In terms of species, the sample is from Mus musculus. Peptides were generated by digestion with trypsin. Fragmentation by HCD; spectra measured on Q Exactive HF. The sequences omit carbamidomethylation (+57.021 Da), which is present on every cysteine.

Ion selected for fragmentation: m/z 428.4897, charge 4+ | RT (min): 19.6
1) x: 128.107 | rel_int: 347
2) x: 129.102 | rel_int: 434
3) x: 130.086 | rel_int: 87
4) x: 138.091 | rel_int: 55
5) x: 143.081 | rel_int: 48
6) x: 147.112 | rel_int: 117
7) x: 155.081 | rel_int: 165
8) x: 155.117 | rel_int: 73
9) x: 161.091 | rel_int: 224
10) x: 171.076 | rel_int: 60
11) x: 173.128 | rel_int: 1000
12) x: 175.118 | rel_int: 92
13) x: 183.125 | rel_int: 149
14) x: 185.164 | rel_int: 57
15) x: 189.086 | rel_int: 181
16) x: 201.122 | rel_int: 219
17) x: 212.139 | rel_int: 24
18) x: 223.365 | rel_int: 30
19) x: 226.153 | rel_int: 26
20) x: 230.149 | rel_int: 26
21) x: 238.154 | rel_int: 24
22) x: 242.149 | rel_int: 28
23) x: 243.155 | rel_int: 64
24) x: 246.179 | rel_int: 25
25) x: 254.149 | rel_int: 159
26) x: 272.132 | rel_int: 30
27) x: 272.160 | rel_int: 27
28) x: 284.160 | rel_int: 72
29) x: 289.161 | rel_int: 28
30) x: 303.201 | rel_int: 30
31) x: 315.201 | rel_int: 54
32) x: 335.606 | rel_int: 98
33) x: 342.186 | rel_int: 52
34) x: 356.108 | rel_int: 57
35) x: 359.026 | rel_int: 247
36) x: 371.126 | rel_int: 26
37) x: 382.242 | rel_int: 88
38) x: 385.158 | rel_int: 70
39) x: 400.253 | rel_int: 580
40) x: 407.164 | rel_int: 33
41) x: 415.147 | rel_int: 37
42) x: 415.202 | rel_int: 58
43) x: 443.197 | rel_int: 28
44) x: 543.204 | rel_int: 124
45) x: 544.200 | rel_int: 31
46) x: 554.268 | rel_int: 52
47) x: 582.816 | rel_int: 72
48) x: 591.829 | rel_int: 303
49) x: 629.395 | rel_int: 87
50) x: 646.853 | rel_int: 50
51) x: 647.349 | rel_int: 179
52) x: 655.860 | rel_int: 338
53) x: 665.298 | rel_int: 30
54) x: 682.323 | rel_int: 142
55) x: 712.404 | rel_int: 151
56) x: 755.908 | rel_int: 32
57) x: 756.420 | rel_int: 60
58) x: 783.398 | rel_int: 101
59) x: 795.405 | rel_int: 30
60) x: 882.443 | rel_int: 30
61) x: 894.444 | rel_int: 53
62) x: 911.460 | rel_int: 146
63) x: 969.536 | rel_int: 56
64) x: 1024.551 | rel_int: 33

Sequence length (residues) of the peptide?
The peptide has 16 residues.

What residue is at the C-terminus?
Lysine (K).

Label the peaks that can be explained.
147.112 -> y1, 246.179 -> y2, 303.201 -> y3, 400.253 -> y4, 629.395 -> y6, 315.201 -> y6(2+), 969.536 -> y9, 591.829 -> y11(2+), 655.860 -> y12(2+), 712.404 -> y13(2+), 755.908 -> y14(2+), 201.122 -> b2, 129.102 -> y1-18, 130.086 -> y1-17, 382.242 -> y4-18, 646.853 -> y12-18(2+), 647.349 -> b12-18(2+), 173.128 -> a2, 155.081 -> internal PG, 161.091 -> internal TS-28, 171.076 -> internal TS-18, 189.086 -> internal TS, 212.139 -> internal TK-18, 226.153 -> internal KP, 230.149 -> internal TK, 242.149 -> internal LQ, 254.149 -> internal PGV, 342.186 -> internal QGR

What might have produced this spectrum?
VTSLQGRPQDTKPGVK (prob. 0.99)

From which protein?
RNA-binding protein 33 (Rbm33, Q9CXK9), residues 1008 to 1023.

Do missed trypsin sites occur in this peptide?
None present.